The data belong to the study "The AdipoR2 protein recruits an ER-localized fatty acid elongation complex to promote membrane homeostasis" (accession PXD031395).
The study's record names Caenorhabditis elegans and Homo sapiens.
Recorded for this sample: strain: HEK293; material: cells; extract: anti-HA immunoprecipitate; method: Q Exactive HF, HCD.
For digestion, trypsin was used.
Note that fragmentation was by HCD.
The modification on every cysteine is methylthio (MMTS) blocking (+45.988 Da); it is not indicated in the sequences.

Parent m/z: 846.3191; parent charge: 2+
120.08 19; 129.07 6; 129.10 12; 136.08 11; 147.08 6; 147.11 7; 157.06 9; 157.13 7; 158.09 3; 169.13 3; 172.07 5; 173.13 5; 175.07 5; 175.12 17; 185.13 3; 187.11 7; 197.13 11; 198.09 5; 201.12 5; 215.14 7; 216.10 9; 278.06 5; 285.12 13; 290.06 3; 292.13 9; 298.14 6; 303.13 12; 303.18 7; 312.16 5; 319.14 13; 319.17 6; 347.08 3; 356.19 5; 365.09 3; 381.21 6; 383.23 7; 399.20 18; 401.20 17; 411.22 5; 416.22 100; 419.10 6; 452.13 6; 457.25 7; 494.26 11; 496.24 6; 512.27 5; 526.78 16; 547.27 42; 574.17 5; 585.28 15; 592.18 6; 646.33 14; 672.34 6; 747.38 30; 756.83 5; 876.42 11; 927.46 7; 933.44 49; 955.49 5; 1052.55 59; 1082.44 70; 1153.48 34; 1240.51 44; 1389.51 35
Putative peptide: SSQCSACGETVMPGSR - near certain
Mods: only the fixed ones
Explained intensity: 63%
Bond coverage: 13 of 15
Measured neutral mass: 1690.624 Da
Residues the ladder does not order: G14-S15
Ion assignments: y1 175.12 | y3 319.17 | y4 416.22 | y5 547.27 | y6 646.33 | y7 747.38 | y8 876.42 | y9 933.44 | y10 1082.44 | y11 1153.48 | y12 1240.51 | y13 1389.51 | b2 175.07 | b3 303.13 | b4 452.13 | y1-NH3 158.09 | y4-NH3 399.20 | b2-H2O 157.06 | b3-H2O 285.12 | b6-H2O 592.18 | a2 147.08 | TV-CO internal 173.13 | SQ-H2O internal 198.09 | TV internal 201.12 | SQ internal 216.10 | QC internal 278.06 | SQC-H2O internal 347.08 | SQC internal 365.09